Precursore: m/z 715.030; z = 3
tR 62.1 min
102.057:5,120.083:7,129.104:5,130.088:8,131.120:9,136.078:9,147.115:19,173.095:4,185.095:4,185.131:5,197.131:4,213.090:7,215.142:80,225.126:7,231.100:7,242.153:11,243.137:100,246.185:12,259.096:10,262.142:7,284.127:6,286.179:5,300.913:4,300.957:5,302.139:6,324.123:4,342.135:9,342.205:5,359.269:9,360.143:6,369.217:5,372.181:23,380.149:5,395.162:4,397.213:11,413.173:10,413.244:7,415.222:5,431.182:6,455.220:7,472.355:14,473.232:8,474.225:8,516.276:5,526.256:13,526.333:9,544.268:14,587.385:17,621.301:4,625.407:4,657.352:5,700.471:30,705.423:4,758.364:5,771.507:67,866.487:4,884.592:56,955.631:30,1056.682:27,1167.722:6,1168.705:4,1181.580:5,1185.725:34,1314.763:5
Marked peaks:
y1	147.115
b2	242.153
immonium Y	136.078
y4	474.225
y1-NH3	130.088
immonium F	120.083
y2	262.142
b2-NH3	225.126
y3-NH3	360.143
y9	1181.580
y1-H2O	129.104
b5	621.301
Potential peptides:
- LQTDYIDIFYIHFPDDK	0.90
Modifications: none
Chemical formula: C102H143N21O30
Monoisotopic mass: 2142.0310 Da
Matched intensity: 11%
Cleavages seen: 6 of 16
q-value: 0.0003
Residues whose order the peaks leave open: L1-Q2, T3-Y5, I6-I8, F9-F13, P14-D15
Likely co-fragmented peptide: LEETALALDLLVK, 2+, precursor 714.43. Ions: b2 243.137, y2 246.185, y3 359.269, b3 372.181, y4 472.355, b4 473.232, b5 544.268, y5 587.385, b6 657.352, y6 700.471, y7 771.507, y8 884.592, y9 955.631, y10 1056.682, y11 1185.725, y12 1314.763

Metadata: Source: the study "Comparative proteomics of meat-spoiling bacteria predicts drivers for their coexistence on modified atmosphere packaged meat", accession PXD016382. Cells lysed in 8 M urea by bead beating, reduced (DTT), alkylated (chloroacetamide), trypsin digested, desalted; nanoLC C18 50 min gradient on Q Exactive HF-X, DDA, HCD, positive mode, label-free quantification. The sample: material: bacterial cells; medium: meat simulation medium; time: exponential growth phase. Cleavage enzyme: trypsin. How were the spectra acquired? On Q Exactive HF-X, using HCD.